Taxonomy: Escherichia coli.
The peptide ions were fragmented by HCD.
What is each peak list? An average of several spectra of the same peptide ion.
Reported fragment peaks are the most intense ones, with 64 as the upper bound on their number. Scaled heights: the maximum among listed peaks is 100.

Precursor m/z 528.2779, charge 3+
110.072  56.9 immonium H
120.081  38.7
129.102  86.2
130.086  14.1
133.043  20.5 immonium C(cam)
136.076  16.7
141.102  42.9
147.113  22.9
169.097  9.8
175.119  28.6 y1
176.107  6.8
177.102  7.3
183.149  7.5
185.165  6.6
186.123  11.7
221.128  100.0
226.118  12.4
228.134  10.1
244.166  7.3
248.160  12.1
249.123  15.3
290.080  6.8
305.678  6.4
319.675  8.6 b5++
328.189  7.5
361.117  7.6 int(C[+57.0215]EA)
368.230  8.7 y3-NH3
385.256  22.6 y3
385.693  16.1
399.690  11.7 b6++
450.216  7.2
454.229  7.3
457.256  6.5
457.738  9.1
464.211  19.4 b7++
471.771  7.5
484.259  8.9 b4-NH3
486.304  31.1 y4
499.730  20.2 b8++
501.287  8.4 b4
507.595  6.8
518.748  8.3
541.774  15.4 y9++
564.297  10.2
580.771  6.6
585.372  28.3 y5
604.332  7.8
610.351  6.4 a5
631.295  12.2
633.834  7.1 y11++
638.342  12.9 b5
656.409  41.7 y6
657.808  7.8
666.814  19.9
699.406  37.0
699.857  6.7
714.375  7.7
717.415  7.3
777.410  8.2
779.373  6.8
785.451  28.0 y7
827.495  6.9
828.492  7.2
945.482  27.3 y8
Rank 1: KM[+57.0215]LAHC[+57.0215]EAVTPIR
Confidence: 65%
Other contenders: K[+57.0215]MLAHC[+57.0215]EAVTPIR [20%]; [+57.0215]-KMLAHC[+57.0215]EAVTPIR [10%]
Too few site-determining ions to place the modification firmly.
From protein: Enoyl-[acyl-carrier-protein] reductase [NADH] FabI (fabI, P0AEK4); Location: 205-217; Species: Escherichia coli